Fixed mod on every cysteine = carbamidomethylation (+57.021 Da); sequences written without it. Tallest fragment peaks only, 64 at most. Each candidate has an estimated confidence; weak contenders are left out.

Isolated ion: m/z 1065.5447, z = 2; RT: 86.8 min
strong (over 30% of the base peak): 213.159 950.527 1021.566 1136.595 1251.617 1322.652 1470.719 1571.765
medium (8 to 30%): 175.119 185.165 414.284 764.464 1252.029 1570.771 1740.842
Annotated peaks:
mz,ion
175.119,y1 +R
764.464,y6
950.527,y8 +GE
1021.566,y9 +A
1136.595,y10 +D
1251.617,y11 +D
1322.652,y12 +A
1570.771,y14 +TF
213.159,b2 +LV
1740.842,y16-CH4SO
185.165,a2
Interpretation: LVISM(ox)TFADDAGEYTIVIR, probability 0.99
Modifications: oxidation on M5 | Monoisotopic mass: 2129.0715 Da | Mass error: +1.6 ppm | Intensity explained: 80% | Bond coverage: 9 of 18 | Protein match: Titin (Ttn, A2ASS6) | Neutral mass: 2129.075 Da | Residues the ladder does not order: L1-V2, I3-M5, T6-F7, G12-E13, Y14-I18

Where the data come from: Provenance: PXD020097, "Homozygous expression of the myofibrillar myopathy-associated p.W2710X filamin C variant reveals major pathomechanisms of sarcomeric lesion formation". The biological source of the sample is Mus musculus. The sample was digested using trypsin. The experiment used Q Exactive as its mass spectrometer.